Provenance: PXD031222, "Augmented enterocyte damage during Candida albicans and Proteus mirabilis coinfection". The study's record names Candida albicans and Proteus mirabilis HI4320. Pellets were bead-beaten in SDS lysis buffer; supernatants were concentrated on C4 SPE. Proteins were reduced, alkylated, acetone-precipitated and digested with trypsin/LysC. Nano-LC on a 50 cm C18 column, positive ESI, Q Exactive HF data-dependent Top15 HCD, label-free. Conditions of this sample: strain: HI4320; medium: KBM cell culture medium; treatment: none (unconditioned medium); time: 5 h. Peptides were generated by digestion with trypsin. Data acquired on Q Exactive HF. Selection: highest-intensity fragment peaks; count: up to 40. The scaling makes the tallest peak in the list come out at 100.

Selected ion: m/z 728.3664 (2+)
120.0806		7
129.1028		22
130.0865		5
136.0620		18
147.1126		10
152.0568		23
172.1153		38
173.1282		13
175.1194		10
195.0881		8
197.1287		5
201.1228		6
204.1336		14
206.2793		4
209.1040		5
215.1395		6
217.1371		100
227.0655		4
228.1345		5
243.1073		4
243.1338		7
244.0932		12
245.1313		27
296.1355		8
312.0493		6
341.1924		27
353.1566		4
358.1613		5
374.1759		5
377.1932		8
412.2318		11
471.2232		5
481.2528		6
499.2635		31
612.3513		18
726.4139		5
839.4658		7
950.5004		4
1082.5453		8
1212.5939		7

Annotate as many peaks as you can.
129.1028 → y1-H2O+
130.0865 → y1-NH3+
147.1126 → y1+
173.1282 → internal-IS-CO
195.0881 → internal-HG
201.1228 → internal-IS
204.1336 → y2+
209.1040 → internal-AH
215.1395 → internal-LE-CO
217.1371 → a2+
228.1345 → internal-NL
243.1073 → internal-QN
243.1338 → internal-LE
244.0932 → internal-DQ
245.1313 → b2+
296.1355 → internal-SAH
341.1924 → y3+
353.1566 → internal-SAHG
358.1613 → internal-LED
374.1759 → b3+
412.2318 → y4+
481.2528 → y5-H2O+
499.2635 → y5+
612.3513 → y6+
839.4658 → y8+
950.5004 → y9-NH3+
1082.5453 → y10+

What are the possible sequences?
MLEDQNLISAHGK
Assignment confidence: confident

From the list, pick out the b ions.
b2 and b3.

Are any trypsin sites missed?
No missed sites.

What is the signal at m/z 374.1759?
m/z 374.1759 represents b3+, namely the first 3 residues (MLE), charge 1+.

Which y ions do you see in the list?
y1, y2, y3, y4, y5, y6, y8 and y10.